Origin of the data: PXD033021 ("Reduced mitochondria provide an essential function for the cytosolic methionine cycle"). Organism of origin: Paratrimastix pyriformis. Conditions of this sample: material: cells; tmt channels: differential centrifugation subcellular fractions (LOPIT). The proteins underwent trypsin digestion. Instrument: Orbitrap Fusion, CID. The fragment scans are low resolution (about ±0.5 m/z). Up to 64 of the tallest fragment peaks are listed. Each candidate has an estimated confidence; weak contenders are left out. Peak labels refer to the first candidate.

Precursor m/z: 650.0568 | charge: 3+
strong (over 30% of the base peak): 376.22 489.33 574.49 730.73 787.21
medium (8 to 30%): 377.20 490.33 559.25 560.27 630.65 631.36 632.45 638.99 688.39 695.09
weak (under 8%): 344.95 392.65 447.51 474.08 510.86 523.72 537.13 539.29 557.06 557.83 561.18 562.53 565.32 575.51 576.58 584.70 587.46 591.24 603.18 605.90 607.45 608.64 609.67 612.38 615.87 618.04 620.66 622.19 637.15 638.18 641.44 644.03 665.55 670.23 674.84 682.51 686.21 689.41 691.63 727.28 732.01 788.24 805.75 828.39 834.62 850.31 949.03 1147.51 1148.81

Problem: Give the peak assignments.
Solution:
376.22 y1
377.20 y1 13C
489.33 y2
560.27 y3
561.18 y3 13C
574.49 b9^2+
630.65 b10^2+
688.39 y4
689.41 y4 13C
695.09 b11^2+
730.73 b12^2+
787.21 b13^2+
1147.51 b9

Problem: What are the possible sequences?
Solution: [+229.1629]-IFLTDGAEALQALK[+229.1629], probability 0.95

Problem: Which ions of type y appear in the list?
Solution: y1, y2, y3 and y4.

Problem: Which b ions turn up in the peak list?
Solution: b9, b10, b11, b12 and b13.

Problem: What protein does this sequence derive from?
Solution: Epithelial splicing regulatory protein 2 (PAPYR_3049, A0ABQ8UNQ8), residues 152 to 165.